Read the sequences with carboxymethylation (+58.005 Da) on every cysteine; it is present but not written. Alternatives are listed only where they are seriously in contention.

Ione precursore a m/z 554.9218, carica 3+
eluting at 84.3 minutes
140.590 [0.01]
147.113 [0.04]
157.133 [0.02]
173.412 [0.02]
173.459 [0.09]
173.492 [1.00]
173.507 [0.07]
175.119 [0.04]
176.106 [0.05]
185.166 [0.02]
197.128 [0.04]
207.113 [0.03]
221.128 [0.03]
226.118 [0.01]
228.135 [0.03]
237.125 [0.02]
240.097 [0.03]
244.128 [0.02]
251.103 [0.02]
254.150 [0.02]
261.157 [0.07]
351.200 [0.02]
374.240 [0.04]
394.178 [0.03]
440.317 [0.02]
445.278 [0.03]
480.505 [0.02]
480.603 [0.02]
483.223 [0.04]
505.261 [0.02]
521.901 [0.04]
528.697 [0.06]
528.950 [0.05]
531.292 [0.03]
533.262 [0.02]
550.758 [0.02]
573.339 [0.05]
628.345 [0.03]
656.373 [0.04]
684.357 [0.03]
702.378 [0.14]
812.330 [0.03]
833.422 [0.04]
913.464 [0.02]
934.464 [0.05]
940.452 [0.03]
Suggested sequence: FTYAMDTMEQALNK [99%]
Theoretical neutral mass: 1661.7429 Da
Explained intensity: 25%
Observed mass: 1661.744 Da
Order not shown by the fragments: F1-A4, M5-D6
Peak annotations:
m/z 147.113: y1 +K
m/z 261.157: y2 +N
m/z 374.240: y3 +L
m/z 445.278: y4 +A
m/z 573.339: y5 +Q
m/z 702.378: y6 +E
m/z 833.422: y7 +M
m/z 934.464: y8 +T
m/z 483.223: b4
m/z 244.128: y2-NH3
m/z 684.357: y6-H2O
m/z 394.178: b3-H2O
m/z 812.330: b7-H2O
m/z 221.128: a2

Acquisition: The origin of the sample is Sus scrofa. Conditions of this sample: material: vocal fold; treatment: decellularized. Protein digestion was performed with trypsin. The experiment used Orbitrap Fusion as its mass spectrometer.